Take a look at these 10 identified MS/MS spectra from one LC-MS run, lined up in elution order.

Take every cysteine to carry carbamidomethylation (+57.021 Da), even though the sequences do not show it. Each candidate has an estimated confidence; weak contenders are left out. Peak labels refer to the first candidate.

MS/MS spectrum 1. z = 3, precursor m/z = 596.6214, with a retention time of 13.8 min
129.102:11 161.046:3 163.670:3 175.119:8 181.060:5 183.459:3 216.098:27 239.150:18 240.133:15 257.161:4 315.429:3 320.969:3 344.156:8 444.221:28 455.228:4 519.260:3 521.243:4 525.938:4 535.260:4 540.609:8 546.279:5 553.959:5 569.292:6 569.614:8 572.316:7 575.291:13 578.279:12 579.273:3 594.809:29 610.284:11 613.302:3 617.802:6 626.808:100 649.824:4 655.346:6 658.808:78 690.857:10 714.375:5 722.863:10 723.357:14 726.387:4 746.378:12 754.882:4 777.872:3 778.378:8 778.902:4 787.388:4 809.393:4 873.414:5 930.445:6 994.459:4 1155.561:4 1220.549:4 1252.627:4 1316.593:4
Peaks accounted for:
| m/z | ion |
|---|---|
| 175.119 | y1 |
| 216.098 | b2 |
| 344.156 | b3 |
| 444.221 | y4 |
| 455.228 | b4-NH3 |
| 535.260 | b10^2 |
| 572.316 | y5 |
| 575.291 | precursor-CH4SO^3 |
| 578.279 | y11-CH4SO^2 |
| 610.284 | y11^2 |
| 626.808 | y12-CH4SO^2 |
| 658.808 | y12^2 |
| 690.857 | y13-CH4SO^2 |
| 722.863 | y13^2 |
| 726.387 | y7-CH4SO |
| 777.872 | y14-H2O^2 |
| 778.378 | y14-NH3^2 |
| 930.445 | y9-CH4SO |
| 1155.561 | y11-CH4SO |
What it could be:
  SQQKPPQGM(+15.99)AM(+15.99)KPGDR (99%)
Chemical formula: C72H122N24O25S2

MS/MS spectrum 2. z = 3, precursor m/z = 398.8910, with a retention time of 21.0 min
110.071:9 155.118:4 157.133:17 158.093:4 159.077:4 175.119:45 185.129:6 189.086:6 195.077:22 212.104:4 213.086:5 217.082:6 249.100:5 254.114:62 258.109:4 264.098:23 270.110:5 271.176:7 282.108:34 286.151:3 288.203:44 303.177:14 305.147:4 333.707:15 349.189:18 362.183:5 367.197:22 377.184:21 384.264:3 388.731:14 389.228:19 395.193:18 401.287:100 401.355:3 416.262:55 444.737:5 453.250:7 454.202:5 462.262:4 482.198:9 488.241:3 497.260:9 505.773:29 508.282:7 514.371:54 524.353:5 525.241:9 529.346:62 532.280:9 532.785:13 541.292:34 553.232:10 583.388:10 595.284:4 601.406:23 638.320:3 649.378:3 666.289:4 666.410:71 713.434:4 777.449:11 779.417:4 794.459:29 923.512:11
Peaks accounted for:
| m/z | ion |
|---|---|
| 110.071 | imm. H |
| 157.133 | a2 |
| 158.093 | y1-NH3 |
| 159.077 | internal-AS |
| 175.119 | y1 |
| 185.129 | b2 |
| 189.086 | internal-SE-CO |
| 217.082 | internal-SE |
| 258.109 | internal-EQ |
| 286.151 | y2-NH3 |
| 303.177 | y2 |
| 333.707 | y5^2 |
| 389.228 | y6-NH3^2 |
| 416.262 | y3 |
| 453.250 | y7-H2O^2 |
| 462.262 | y7^2 |
| 482.198 | internal-SEQH |
| 497.260 | y8-NH3^2 |
| 505.773 | y8^2 |
| 529.346 | y4 |
| 532.280 | y9-H2O^2 |
| 532.785 | y9-NH3^2 |
| 541.292 | y9^2 |
| 649.378 | y5-NH3 |
| 666.410 | y5 |
| 794.459 | y6 |
| 923.512 | y7 |
What it could be:
  IASEQHILQR (99%)
Chemical formula: C51H87N17O16

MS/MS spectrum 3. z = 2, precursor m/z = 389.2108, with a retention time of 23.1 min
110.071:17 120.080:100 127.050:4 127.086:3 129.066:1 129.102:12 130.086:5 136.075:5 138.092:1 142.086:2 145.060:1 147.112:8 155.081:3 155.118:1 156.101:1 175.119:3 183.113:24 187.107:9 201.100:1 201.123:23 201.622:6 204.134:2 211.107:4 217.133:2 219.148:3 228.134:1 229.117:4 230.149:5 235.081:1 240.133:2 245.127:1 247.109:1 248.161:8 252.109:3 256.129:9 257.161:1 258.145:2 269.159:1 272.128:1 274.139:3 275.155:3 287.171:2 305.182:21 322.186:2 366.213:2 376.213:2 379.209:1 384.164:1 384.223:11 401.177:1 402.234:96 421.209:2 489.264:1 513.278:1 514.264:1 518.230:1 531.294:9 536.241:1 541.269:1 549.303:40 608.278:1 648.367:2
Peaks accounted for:
| m/z | ion |
|---|---|
| 120.080 | imm. F |
| 127.086 | internal-PG-CO |
| 129.102 | y1-H2O |
| 130.086 | y1-NH3 |
| 147.112 | y1 |
| 155.081 | internal-PG |
| 201.123 | a2 |
| 201.622 | y4^2 |
| 211.107 | b2-H2O |
| 217.133 | internal-FP-CO |
| 229.117 | b2 |
| 230.149 | y2-H2O |
| 245.127 | internal-FP |
| 248.161 | y2 |
| 256.129 | internal-PGT |
| 275.155 | y5^2 |
| 287.171 | y3-H2O |
| 305.182 | y3 |
| 384.223 | y4-H2O |
| 402.234 | y4 |
| 531.294 | y5-H2O |
| 549.303 | y5 |
| 648.367 | y6 |
What it could be:
  EVFPGTK (99%)
Chemical formula: C36H56N8O11

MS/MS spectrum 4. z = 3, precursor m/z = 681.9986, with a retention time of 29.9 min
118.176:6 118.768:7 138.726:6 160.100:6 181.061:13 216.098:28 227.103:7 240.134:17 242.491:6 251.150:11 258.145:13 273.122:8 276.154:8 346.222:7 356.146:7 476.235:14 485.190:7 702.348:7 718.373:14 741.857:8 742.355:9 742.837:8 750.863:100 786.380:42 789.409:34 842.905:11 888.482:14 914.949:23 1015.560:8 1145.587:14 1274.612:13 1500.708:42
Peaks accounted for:
| m/z | ion |
|---|---|
| 216.098 | b2 |
| 227.103 | internal-PE |
| 258.145 | y2-H2O |
| 273.122 | b3 |
| 276.154 | y2 |
| 356.146 | internal-PEE |
| 476.235 | y4 |
| 485.190 | internal-PEEE |
| 702.348 | y12^2 |
| 718.373 | y6 |
| 741.857 | y13-H2O^2 |
| 742.355 | y13-NH3^2 |
| 750.863 | y13^2 |
| 786.380 | y14^2 |
| 789.409 | y7 |
| 888.482 | y8 |
| 914.949 | y17^2 |
| 1145.587 | y10 |
| 1274.612 | y11 |
| 1500.708 | y13 |
What it could be:
  SQGSIAPEEEQVANKAEEK (99%)
Chemical formula: C84H138N24O35

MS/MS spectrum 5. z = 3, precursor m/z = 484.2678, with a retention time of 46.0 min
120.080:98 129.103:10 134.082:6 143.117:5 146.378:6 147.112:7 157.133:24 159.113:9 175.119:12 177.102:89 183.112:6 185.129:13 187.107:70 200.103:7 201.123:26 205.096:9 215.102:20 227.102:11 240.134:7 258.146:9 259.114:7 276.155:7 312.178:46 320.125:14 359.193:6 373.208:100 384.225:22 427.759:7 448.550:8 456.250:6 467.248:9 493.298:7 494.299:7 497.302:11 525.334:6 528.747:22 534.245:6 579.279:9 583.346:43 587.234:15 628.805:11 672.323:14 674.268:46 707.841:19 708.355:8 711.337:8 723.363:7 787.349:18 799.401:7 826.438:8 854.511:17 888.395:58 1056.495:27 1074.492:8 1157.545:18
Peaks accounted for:
| m/z | ion |
|---|---|
| 129.103 | y1-H2O |
| 147.112 | y1 |
| 157.133 | a2 |
| 185.129 | b2 |
| 187.107 | y3^2 |
| 258.146 | y2-H2O |
| 276.155 | y2 |
| 373.208 | y3 |
| 384.225 | b4 |
| 497.302 | b5 |
| 583.346 | y5 |
| 826.438 | y7 |
What it could be:
  ALQALQNEPIPEK (99%)
Chemical formula: C64H107N17O21

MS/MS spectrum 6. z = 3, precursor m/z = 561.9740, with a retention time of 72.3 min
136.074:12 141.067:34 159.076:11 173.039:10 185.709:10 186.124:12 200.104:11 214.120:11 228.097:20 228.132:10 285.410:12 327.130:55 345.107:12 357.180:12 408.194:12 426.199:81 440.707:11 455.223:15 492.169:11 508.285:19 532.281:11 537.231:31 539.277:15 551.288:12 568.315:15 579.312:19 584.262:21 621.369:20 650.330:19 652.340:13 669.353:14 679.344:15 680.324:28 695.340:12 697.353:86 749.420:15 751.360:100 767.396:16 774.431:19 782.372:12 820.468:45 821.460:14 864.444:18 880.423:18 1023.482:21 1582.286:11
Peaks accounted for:
| m/z | ion |
|---|---|
| 508.285 | b5 |
| 532.281 | y10^2 |
| 579.312 | y5 |
| 621.369 | b6 |
| 749.420 | b7 |
| 751.360 | y7 |
| 820.468 | b8 |
| 864.444 | y8 |
What it could be:
  LGTHVLQALGDGDFIK (90%)
Chemical formula: C76H122N20O23

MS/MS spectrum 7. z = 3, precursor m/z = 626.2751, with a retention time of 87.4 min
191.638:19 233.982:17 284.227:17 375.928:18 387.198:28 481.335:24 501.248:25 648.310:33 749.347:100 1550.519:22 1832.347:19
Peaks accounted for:
| m/z | ion |
|---|---|
| 387.198 | y3 |
| 501.248 | y4 |
| 648.310 | y5 |
| 749.347 | y6 |
What it could be:
  M(+15.99)DTYFEDPLTFNPDR (90%)
Chemical formula: C83H117N19O29S

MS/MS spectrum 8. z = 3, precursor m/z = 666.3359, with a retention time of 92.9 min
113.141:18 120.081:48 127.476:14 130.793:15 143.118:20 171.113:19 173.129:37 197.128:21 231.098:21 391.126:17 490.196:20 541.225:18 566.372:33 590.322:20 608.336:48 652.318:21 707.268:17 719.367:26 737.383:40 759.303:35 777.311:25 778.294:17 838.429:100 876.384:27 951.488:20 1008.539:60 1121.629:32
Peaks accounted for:
| m/z | ion |
|---|---|
| 120.081 | imm. F |
| 143.118 | internal-IG-CO |
| 171.113 | internal-IG |
| 231.098 | internal-TE |
| 391.126 | internal-GDM(+15.99)A |
| 541.225 | b6-H2O |
| 590.322 | y5-H2O |
| 608.336 | y5 |
| 719.367 | y6-H2O |
| 737.383 | y6 |
| 759.303 | b8-H2O |
| 777.311 | b8 |
| 838.429 | y7 |
| 876.384 | b9 |
| 1008.539 | y9 |
| 1121.629 | y10 |
What it could be:
  EGSIGDM(+15.99)AVLGITESFQVK (90%)
Chemical formula: C86H141N21O31S

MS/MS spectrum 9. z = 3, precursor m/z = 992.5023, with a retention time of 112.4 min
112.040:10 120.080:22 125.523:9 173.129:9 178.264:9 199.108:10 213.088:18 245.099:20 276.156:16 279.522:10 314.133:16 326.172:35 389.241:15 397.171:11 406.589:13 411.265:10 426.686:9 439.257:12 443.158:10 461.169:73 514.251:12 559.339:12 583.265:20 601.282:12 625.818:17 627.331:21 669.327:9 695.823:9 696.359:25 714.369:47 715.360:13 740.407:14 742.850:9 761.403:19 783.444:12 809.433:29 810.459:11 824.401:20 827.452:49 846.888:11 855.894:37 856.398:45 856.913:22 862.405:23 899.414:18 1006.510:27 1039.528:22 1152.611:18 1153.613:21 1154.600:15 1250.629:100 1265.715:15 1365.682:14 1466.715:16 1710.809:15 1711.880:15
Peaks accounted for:
| m/z | ion |
|---|---|
| 120.080 | imm. F |
| 213.088 | internal-PD |
| 276.156 | y2 |
| 314.133 | internal-PDT |
| 326.172 | internal-LPD |
| 389.241 | y3 |
| 439.257 | internal-LLPD |
| 461.169 | internal-PM(+15.99)TD |
| 514.251 | internal-PDTSL |
| 559.339 | y5 |
| 583.265 | b6-H2O |
| 601.282 | b6 |
| 625.818 | y12^2 |
| 627.331 | internal-PDTSLL |
| 696.359 | b7-H2O |
| 714.369 | b7 |
| 761.403 | y7 |
| 809.433 | b8-H2O |
| 827.452 | b8 |
| 846.888 | y16-H2O^2 |
| 855.894 | y16^2 |
| 856.398 | y16^2 iso1 |
| 1006.510 | y10 |
| 1039.528 | b10 |
| 1152.611 | b11 |
| 1153.613 | b11 iso1 |
| 1250.629 | y12 |
| 1265.715 | b12 |
| 1466.715 | y14 |
| 1710.809 | y16 |
What it could be:
  SPDTSLLLPDLLPM(+15.99)TDPFGSTSDAVIEK (90%)
Chemical formula: C131H211N29O47S

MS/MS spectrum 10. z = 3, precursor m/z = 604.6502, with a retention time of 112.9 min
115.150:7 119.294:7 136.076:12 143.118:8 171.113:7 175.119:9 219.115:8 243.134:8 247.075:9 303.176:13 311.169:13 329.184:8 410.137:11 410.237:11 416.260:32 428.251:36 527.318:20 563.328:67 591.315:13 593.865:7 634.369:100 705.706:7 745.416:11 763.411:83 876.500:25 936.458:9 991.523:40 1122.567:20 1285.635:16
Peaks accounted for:
| m/z | ion |
|---|---|
| 136.076 | imm. Y |
| 143.118 | a2 |
| 171.113 | b2 |
| 175.119 | y1 |
| 219.115 | internal-AF |
| 243.134 | internal-LE |
| 247.075 | internal-MD |
| 303.176 | y2 |
| 329.184 | internal-AVSA |
| 410.137 | internal-YMD |
| 410.237 | b5-H2O |
| 416.260 | y3 |
| 428.251 | b5 |
| 527.318 | b6 |
| 563.328 | y4 |
| 634.369 | y5 |
| 763.411 | y6 |
| 876.500 | y7 |
| 936.458 | b9 |
| 991.523 | y8 |
| 1122.567 | y9 |
| 1285.635 | y10 |
What it could be:
  VAVSAVYMDLEAFLQR (99%)
Chemical formula: C82H130N20O24S

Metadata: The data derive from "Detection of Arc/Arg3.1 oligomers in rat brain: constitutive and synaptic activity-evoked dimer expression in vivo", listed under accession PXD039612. The sample comes from Rattus norvegicus. The study asks whether Arc/Arg3.1 forms oligomers in mammalian brain, using in situ crosslinking, Arc immunoprecipitation and SDS-PAGE. Gel bands matching Arc monomer, dimer or oligomer sizes were excised and analysed by LC-MS/MS to confirm Arc in them. Dentate gyrus tissue after LTP induction in rats was compared with contralateral control tissue by immunoblotting. The peptides come from proteins digested with trypsin. Spectra were recorded on Orbitrap Exploris 480 using HCD fragmentation.